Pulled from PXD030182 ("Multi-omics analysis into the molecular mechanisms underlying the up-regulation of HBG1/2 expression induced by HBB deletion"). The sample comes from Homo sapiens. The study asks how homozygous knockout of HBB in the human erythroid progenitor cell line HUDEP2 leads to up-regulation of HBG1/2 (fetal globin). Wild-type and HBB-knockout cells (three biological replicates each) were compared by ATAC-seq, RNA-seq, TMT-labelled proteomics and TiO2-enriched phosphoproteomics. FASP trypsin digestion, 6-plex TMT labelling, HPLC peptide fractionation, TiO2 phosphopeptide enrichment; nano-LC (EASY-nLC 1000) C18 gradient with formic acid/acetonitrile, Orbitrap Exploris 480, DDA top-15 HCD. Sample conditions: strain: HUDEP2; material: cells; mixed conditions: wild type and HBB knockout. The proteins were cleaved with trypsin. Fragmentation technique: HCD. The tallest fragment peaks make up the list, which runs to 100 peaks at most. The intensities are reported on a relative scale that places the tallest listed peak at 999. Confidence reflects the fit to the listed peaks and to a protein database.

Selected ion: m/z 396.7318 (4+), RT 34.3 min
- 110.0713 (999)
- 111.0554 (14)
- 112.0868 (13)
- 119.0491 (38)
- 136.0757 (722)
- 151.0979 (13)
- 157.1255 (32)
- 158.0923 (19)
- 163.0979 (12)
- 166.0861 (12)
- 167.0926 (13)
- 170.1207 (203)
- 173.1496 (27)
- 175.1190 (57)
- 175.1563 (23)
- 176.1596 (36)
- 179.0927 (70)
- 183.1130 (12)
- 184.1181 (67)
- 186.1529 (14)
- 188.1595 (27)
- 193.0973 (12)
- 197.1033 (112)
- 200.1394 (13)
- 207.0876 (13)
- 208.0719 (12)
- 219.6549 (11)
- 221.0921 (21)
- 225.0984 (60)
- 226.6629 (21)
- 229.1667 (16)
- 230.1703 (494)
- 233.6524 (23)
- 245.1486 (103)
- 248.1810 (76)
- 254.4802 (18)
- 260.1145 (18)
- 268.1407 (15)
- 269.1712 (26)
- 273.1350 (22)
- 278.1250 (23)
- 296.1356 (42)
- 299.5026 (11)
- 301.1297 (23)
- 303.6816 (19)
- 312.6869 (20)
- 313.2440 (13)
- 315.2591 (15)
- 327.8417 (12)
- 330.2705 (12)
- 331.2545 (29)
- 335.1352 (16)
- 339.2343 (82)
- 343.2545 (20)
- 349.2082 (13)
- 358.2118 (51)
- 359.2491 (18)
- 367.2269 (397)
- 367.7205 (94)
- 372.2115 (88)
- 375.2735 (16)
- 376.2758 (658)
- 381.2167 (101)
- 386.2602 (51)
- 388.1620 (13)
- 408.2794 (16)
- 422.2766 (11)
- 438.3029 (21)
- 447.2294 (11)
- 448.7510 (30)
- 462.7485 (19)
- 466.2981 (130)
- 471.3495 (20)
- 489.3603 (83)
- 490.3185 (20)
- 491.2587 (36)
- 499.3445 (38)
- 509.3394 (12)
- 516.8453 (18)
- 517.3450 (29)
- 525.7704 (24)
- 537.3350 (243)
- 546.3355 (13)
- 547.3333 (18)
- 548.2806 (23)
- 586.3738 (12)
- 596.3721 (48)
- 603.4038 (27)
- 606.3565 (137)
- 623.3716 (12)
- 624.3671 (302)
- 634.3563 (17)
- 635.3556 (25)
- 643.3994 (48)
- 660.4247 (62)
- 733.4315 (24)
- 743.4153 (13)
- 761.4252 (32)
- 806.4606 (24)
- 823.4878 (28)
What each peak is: 376.2758: y1+ +K(tmt), 489.3603: y2+ +I, 603.4038: y3+ +N, 660.4247: y4+ +G, 823.4878: y5+ +Y, 367.2269: b1+ +(tmt)-H, 184.1181: b1++, 466.2981: b2+ +V, 233.6524: b2++, 537.3350: b3+ +A, 269.1712: b3++, 624.3671: b4+ +S, 312.6869: b4++, 761.4252: b5+ +H, 381.2167: b5++, 254.4802: b5+++, 462.7485: b6++ +Y, 491.2587: b7++ +G, 327.8417: b7+++, 548.2806: b8++ +N, 359.2491: y1-NH3+, 471.3495: y2-H2O+, 586.3738: y3-NH3+, 643.3994: y4-NH3+, 806.4606: y5-NH3+, 606.3565: b4-H2O+, 303.6816: b4-H2O++, 743.4153: b5-H2O+, 372.2115: b5-H2O++, 339.2343: a1+, 438.3029: a2+, 509.3394: a3+, 596.3721: a4+, 733.4315: a5+, 193.0973: YG-CO internal, 197.1033: SH-CO internal, 207.0876: SH-H2O internal, 221.0921: YG internal, 225.0984: SH internal, 273.1350: HY-CO internal, 278.1250: ASH-H2O internal, 296.1356: ASH internal, 301.1297: HY internal, 335.1352: YGN internal, 388.1620: SHY internal, 110.0713: immonium H, 136.0757: immonium Y, 230.1703: tag ion
Shortlist:
- (tmt)-HVASHYGNIK(tmt) (0.99)
Formula: C66[13C]8H116N18[15N]2O18 | Precursor error: -0.3 ppm | Intensity explained: 78% | Backbone bonds with an ion: 9 of 9 | Taxon: Homo sapiens | Observed mass: 1582.898 Da | Peptide ends: one end was not made by the enzyme